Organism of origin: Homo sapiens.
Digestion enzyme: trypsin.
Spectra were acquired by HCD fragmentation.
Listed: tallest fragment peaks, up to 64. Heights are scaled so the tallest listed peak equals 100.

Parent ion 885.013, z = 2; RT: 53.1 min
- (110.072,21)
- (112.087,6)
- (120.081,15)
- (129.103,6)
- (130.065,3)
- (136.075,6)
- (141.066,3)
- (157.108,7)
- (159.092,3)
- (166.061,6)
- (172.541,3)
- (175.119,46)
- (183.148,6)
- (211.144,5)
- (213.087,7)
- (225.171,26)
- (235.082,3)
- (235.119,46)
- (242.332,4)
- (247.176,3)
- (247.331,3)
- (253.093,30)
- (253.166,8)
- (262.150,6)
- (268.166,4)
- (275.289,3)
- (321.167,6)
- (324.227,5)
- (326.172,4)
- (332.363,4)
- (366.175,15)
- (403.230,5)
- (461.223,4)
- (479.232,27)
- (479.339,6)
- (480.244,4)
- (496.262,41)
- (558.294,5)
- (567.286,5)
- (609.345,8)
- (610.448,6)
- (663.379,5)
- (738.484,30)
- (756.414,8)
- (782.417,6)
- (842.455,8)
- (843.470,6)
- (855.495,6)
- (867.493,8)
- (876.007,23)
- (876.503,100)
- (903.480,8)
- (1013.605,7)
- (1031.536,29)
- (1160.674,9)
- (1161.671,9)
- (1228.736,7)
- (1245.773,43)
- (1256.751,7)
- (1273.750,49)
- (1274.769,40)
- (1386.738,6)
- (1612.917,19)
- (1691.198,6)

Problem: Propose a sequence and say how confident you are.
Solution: RILLLEQFFLPHSR (prob. 99%)

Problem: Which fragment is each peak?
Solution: {"p-17^2+": 876.503, "b10": 1273.750, "int. PH": 235.119, "y1": 175.119, "a10": 1245.773, "y4": 496.262, "b6": 738.484, "y8": 1031.536, "y4-17": 479.232, "p-18^2+": 876.007, "imm. H": 110.072, "y13": 1612.917, "imm. F": 120.081, "b9 isotope": 1161.671, "b9": 1160.674, "y6": 756.414, "y7": 903.480, "b2-17": 253.166, "y5": 609.345, "y1-18": 157.108, "b8": 1013.605, "b10-17": 1256.751, "imm. R-17": 112.087, "y2": 262.150, "int. LP-28": 183.148, "y11": 1386.738, "b4-17": 479.339, "int. LP": 211.144}